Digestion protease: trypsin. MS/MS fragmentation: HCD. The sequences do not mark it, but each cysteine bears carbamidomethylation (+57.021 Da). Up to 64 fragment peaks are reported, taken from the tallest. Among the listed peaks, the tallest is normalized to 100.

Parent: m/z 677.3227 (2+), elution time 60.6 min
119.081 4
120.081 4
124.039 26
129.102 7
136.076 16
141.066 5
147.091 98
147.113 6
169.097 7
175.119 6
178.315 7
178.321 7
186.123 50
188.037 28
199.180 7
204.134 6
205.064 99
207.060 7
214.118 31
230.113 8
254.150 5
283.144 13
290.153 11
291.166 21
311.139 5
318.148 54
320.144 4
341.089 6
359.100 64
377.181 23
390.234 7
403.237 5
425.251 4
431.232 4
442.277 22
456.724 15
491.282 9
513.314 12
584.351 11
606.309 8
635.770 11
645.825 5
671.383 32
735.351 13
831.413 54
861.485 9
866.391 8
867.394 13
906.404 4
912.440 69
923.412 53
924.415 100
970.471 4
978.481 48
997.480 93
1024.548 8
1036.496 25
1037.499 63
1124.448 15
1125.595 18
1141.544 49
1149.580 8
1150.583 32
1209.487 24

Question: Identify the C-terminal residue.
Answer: The residue is lysine (K).

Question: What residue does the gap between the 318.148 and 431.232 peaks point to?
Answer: The interval measures 113.084 and matches leucine or isoleucine (L/I), residue mass 113.084.

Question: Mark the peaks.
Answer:
| m/z | ion |
|---|---|
| 129.10 | y1-18 |
| 141.07 | b2-64 |
| 147.11 | y1 |
| 186.12 | y2-18 |
| 204.13 | y2 |
| 205.06 | b2 |
| 254.15 | b3-64 |
| 290.15 | a3 |
| 291.17 | y3 |
| 318.15 | b3 |
| 390.23 | y4 |
| 403.24 | a4 |
| 431.23 | b4 |
| 491.28 | y5 |
| 606.31 | y6 |
| 735.35 | y7 |
| 866.39 | y8 |
| 923.41 | y9 |
| 1036.50 | y10 |
| 1149.58 | y11 |

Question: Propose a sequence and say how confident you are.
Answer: GM(ox)ILGMEDTVSGK (0.99)
Likely co-fragmented peptide: NVYFCSAAPAVR, charge 2, m/z 677.83; its peaks: y1 175.12, b2 214.12, b3 377.18, y4 442.28, y5 513.31, y6 584.35, y7 671.38, y8 831.41, y9 978.48, y10 1141.54